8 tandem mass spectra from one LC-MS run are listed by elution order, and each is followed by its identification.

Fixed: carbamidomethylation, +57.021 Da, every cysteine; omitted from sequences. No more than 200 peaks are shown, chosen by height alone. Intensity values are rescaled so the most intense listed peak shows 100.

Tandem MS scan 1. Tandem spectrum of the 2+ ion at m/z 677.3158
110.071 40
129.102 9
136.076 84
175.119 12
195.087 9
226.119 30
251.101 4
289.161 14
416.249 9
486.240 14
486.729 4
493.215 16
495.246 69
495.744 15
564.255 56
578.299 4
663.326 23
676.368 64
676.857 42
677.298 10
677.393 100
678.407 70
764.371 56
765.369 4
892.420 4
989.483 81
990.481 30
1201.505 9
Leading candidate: YSNPQTVAACSR (high)
Formula: C55H88N18O20S
Precursor mass error: +2.0 ppm
Intensity explained: 57%
Measured neutral mass: 1352.617 Da
Peak assignments: 175.119 y1, 493.215 y4, 564.255 y5, 663.326 y6, 764.371 y7, 892.420 y8, 989.483 y9, 495.246 y9²⁺, 251.101 b2, 486.240 y9-H2O²⁺, 486.729 y9-NH3²⁺, 226.119 int. PQ, 136.076 immonium Y, 495.744 y9²⁺ M+1, 765.369 y7 M+1, 990.481 y9 M+1

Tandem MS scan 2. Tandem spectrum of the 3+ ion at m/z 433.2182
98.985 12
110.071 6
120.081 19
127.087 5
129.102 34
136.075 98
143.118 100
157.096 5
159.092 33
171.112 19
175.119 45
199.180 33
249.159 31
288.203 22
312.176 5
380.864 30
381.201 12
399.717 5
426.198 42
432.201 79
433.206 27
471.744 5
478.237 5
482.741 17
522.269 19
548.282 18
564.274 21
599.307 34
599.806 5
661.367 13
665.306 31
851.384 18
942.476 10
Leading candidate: GLYLWSHEHR (high)
Formula: C60H84N18O15
Precursor mass error: -2.8 ppm
Intensity explained: 51%
Measured neutral mass: 1296.633 Da
Peak assignments: 175.119 y1, 312.176 y2, 665.306 y5, 851.384 y6, 426.198 y6²⁺, 482.741 y7²⁺, 564.274 y8²⁺, 171.112 b2, 143.118 a2, 110.071 immonium H, 136.075 immonium Y, 159.092 immonium W

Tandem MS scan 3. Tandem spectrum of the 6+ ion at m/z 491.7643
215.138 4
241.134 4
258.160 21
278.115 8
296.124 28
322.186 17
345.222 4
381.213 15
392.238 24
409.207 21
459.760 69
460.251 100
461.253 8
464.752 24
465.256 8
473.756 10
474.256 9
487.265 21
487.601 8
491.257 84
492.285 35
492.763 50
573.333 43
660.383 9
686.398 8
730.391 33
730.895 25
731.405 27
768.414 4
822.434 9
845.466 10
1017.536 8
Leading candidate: IAHPLAGANTAWVPSPTAATLHALHYHK (fairly high)
Formula: C136H205N39O35
Precursor mass error: -1.3 ppm
Intensity explained: 28%
Measured neutral mass: 2944.542 Da
Peak assignments: 768.414 y6, 730.391 y13²⁺, 487.265 y13³⁺, 822.434 y15²⁺, 322.186 b3, 660.383 b7, 845.466 b9, 473.756 b10²⁺, 1017.536 b11, 464.752 b10-H2O²⁺, 381.213 int. VPSP, 465.256 b10-H2O²⁺ M+1, 474.256 b10²⁺ M+1, 487.601 y13³⁺ M+1, 730.895 y13²⁺ M+1

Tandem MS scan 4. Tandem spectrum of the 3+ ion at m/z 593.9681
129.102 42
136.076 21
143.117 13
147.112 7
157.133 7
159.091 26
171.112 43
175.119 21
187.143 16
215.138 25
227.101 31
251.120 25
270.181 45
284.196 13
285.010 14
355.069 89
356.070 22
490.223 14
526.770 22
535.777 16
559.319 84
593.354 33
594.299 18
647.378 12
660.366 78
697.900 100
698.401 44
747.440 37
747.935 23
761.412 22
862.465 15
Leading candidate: IGVMFGSPETTTGGNALK (fairly high)
Formula: C77H126N20O26S
Precursor mass error: -2.7 ppm
Intensity explained: 37%
Measured neutral mass: 1778.882 Da
Peak assignments: 147.112 y1, 559.319 y6, 660.366 y7, 761.412 y8, 862.465 y9, 171.112 b2, 270.181 b3, 129.102 y1-H2O, 535.777 y11-H2O²⁺, 143.117 a2

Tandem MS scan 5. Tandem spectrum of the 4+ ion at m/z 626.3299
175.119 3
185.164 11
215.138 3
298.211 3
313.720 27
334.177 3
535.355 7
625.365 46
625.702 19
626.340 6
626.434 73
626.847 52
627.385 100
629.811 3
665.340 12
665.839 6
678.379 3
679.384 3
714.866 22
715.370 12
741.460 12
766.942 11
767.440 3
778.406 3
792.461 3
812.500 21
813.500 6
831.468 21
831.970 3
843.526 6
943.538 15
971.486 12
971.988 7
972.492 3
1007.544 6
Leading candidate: VAYVKPHGALYNDMMADPLKLR (fairly high)
Formula: C113H180N30O30S2
Precursor mass error: -0.7 ppm
Intensity explained: 26%
Measured neutral mass: 2501.290 Da
Peak assignments: 175.119 y1, 313.720 y5²⁺, 741.460 y6, 812.500 y7, 943.538 y8, 971.486 y17²⁺, 334.177 b3, 714.866 b13²⁺, 715.370 b13²⁺ M+1, 813.500 y7 M+1, 971.988 y17²⁺ M+1, 972.492 y17²⁺ M+2

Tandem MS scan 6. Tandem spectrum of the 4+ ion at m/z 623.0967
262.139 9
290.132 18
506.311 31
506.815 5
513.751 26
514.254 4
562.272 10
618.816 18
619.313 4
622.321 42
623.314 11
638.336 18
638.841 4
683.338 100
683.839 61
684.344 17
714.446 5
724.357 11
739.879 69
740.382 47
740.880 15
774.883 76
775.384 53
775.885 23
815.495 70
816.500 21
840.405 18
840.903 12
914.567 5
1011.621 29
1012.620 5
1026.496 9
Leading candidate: GKDESRPQQPIELPVTNNLILK (fairly high)
Formula: C109H185N31O35
Precursor mass error: -2.9 ppm
Intensity explained: 65%
Measured neutral mass: 2488.358 Da
Peak assignments: 714.446 y6, 815.495 y7, 914.567 y8, 1011.621 y9, 506.311 y9²⁺, 1026.496 b9, 513.751 b9²⁺, 562.272 b10²⁺, 618.816 b11²⁺, 683.338 b12²⁺, 739.879 b13²⁺, 506.815 y9²⁺ M+1, 514.254 b9²⁺ M+1, 619.313 b11²⁺ M+1, 683.839 b12²⁺ M+1, 684.344 b12²⁺ M+2, 740.382 b13²⁺ M+1, 740.880 b13²⁺ M+2, 816.500 y7 M+1, 1012.620 y9 M+1

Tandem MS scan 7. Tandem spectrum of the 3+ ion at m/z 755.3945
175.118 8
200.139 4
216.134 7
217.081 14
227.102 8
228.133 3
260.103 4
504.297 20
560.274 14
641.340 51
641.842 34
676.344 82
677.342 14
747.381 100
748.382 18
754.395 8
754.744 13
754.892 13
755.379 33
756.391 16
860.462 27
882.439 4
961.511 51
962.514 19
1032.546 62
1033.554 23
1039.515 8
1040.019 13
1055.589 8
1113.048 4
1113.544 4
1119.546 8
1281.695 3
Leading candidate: VSKYQQEQQIATLAGDVVMR (fairly high)
Formula: C97H162N28O32S
Precursor mass error: -0.6 ppm
Intensity explained: 65%
Measured neutral mass: 2263.162 Da
Peak assignments: 175.118 y1, 504.297 y4, 676.344 y6, 747.381 y7, 860.462 y8, 961.511 y9, 1032.546 y10, 1119.546 b9, 560.274 b9²⁺, 216.134 int. SK, 677.342 y6 M+1, 748.382 y7 M+1, 962.514 y9 M+1, 1033.554 y10 M+1

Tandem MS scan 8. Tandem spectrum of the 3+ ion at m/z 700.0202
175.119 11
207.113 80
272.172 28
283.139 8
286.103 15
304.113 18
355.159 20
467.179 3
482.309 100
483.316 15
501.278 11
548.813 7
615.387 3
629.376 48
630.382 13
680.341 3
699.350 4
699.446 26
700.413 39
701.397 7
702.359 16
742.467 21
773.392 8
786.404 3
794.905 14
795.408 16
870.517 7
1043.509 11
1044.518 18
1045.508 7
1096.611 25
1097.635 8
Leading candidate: SSEYIATYSPEQLFPIPR (high)
Formula: C97H144N22O30
Precursor mass error: -1.5 ppm
Intensity explained: 54%
Measured neutral mass: 2097.039 Da
Peak assignments: 175.119 y1, 272.172 y2, 482.309 y4, 629.376 y5, 742.467 y6, 870.517 y7, 1096.611 y9, 548.813 y9²⁺, 304.113 b3, 467.179 b4, 286.103 b3-H2O, 355.159 int. PEQ, 483.316 y4 M+1, 630.382 y5 M+1

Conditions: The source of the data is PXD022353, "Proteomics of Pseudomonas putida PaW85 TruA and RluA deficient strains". The sample derives from Pseudomonas putida KT2440. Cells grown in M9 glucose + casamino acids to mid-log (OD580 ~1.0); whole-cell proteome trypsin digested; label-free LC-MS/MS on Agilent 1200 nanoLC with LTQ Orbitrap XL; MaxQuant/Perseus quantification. The sample: strain: PaW85 (KT2440 isogenic); material: whole cells; genotype: truA deletion; medium: M9 glucose + casamino acids; time: mid-log phase. The digesting enzyme was trypsin. Note that the instrument was LTQ Orbitrap XL.